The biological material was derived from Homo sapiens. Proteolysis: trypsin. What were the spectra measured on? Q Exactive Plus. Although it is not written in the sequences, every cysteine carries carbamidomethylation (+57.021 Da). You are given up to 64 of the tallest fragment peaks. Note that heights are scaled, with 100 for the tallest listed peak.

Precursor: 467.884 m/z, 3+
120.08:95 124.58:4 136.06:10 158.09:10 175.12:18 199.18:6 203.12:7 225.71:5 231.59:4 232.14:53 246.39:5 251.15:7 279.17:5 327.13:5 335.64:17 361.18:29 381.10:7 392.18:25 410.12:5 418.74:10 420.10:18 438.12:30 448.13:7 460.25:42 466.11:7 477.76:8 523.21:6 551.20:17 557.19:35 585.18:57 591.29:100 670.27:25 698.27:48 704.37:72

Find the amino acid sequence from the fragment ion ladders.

The precursor m/z of 467.884 at charge 3+ translates to a neutral mass of 1400.630 Da.

y-ion series, C-terminus onward, starting at 19.018 (water plus a proton):
y1 175.12: +156.10 = R
y2 232.14: +57.02 = G
y3 361.18: +129.04 = E
y4 460.25: +99.07 = V
y5 591.29: +131.04 = M
y6 704.37: +113.08 = L/I
Step from the last y ion to MH+: 697.27 = residues not identified by this step

b series, read from the N-terminus, beginning at a proton (1.007):
b(n) 448.13: +447.12 = residues not identified by this step
b(n) 585.18: +137.05 = H
b(n) 698.27: +113.09 = L/I

These steps get as far as (447.12 Da)HLLMVEGR, leaving the gaps open. Each L may be isoleucine.

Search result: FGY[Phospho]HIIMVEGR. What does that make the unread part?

FGY[Phospho] weighs 447.120, for the gap of 447.12.
Calculated mass 1400.631 Da; observed 1400.630 Da.

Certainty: 0.99
Ions assigned:
120.08  imm F
158.09  y(1)-NH3
175.12  y(1)
232.14  y(2)
251.15  internal HI
361.18  y(3)
381.10  internal Y[Phospho]H
438.12  internal GY[Phospho]H
448.13  b(3)
460.25  y(4)
477.76  y(8)²⁺
551.20  internal GY[Phospho]HI
557.19  a(4)
585.18  b(4)
591.29  y(5)
670.27  a(5)
698.27  b(5)
704.37  y(6)